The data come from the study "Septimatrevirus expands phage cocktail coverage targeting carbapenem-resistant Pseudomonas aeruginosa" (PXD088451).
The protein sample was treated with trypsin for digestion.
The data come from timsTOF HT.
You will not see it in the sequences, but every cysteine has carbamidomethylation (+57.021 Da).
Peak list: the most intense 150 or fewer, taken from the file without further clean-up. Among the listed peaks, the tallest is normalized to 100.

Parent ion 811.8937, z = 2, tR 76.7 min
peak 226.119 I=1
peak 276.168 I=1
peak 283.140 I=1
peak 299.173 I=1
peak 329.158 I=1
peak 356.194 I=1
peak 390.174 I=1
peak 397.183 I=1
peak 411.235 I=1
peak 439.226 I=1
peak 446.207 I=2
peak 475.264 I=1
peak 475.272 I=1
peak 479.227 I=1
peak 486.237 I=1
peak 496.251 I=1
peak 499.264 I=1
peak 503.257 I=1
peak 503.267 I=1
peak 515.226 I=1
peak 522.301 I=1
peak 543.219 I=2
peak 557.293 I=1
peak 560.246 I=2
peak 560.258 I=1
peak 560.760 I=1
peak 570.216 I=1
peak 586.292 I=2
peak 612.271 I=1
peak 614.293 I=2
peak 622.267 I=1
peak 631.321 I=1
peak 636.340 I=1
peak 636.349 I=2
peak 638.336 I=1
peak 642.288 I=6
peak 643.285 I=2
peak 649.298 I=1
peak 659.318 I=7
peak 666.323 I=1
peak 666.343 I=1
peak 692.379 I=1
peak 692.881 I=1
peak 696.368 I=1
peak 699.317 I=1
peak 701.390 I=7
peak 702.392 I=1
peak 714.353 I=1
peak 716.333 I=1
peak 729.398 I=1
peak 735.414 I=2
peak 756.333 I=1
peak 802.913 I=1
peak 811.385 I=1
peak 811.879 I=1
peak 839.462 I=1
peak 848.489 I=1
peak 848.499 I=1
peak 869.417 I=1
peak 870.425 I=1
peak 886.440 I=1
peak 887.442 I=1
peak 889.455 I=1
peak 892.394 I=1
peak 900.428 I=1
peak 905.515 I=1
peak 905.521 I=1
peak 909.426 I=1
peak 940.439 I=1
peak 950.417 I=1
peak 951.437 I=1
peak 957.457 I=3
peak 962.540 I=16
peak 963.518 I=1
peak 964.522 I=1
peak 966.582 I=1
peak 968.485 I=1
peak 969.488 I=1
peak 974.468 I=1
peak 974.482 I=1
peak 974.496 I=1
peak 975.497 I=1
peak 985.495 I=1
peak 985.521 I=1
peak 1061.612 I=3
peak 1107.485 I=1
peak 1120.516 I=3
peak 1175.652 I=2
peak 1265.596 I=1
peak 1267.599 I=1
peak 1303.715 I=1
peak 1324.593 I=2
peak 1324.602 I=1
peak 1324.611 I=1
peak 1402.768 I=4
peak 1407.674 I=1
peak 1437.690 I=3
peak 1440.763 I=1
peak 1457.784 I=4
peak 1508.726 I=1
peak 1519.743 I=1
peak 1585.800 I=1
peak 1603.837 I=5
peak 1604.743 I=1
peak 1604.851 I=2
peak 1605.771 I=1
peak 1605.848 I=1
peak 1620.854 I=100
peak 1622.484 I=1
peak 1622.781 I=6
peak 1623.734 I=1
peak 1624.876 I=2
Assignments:
329.16  y3
499.26  y5
586.29  y6
714.35  y7
900.43  y8
957.46  y9
479.23  y9++
1120.52  y10
560.76  y10++
1267.60  y11
1324.60  y12
1437.69  y13
1508.73  y14
299.17  b3
356.19  b4
503.26  b5
666.32  b6
909.43  b8
940.44  y9-NH3
486.24  b5-NH3
649.30  b6-NH3
892.39  b8-NH3
1107.49  b10-NH3
475.26  a5
1622.78  precursor
Peptide: NAIGFYGWQSGLGN[Ammonia-loss]R
Certainty: 35%
Measured neutral mass: 1621.773 Da